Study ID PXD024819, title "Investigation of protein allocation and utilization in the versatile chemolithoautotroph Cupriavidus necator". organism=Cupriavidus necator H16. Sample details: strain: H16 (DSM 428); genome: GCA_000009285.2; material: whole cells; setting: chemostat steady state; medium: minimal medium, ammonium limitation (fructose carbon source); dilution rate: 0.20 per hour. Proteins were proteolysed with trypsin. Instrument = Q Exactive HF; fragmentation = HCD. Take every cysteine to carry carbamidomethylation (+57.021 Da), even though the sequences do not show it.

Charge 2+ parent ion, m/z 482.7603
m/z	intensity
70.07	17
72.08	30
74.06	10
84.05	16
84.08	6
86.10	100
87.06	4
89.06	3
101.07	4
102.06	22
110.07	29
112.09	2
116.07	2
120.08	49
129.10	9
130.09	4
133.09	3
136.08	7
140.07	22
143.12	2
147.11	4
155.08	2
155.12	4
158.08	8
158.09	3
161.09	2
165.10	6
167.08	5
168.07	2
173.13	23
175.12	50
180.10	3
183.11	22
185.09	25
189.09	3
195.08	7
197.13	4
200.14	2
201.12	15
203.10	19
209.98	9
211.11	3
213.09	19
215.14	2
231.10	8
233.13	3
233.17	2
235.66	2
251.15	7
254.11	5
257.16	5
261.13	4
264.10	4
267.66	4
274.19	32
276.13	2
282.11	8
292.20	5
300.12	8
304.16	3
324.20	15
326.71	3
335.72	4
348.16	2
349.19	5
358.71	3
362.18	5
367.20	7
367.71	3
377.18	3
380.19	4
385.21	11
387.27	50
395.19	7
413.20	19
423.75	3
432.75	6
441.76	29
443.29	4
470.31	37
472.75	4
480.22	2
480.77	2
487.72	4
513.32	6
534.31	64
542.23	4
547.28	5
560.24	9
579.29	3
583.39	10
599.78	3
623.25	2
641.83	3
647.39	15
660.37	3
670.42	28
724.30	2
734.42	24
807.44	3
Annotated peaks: imm. L/I 86.10, y4 534.31, y1 175.12, y3 387.27, y4-CH4SO 470.31, y2 274.19, imm. V 72.08, y6-CH4SO 670.42, y6 734.42, internal SL-CO 173.13, internal SL-H2O 183.11, a1 102.06, a2 203.10, b2-H2O 213.09, b4-H2O 413.20, imm. E-H2O 84.05, internal SL 201.12, y5 2+ 324.20, y5 647.39, y5-CH4SO 583.39, imm. T 74.06, b5-H2O 560.24, b3-H2O 300.12, b2 231.10, y2-NH3 257.16, y5-CH4SO 2+ 292.20, y6-CH4SO 2+ 335.72, y4 2+ 267.66, internal LM(ox) 261.13, y6 2+ 367.71, internal TS 189.09, internal LM(ox)-CO 233.13, y1-NH3 158.09, y6-H2O 2+ 358.71, y4-CH4SO 2+ 235.66, imm. R-NH3 112.09, internal SLM(ox) 348.16, internal TS-CO 161.09
Peptide: ETSLM(ox)IVR (confidence 99%)
Mass error: +0.1 ppm
Intensity explained: 63%
Backbone bonds with an ion: 6 of 7
Protein: Small ribosomal subunit protein uS9 (rpsI, Q0KED8)
Residues the ladder does not order: E1-T2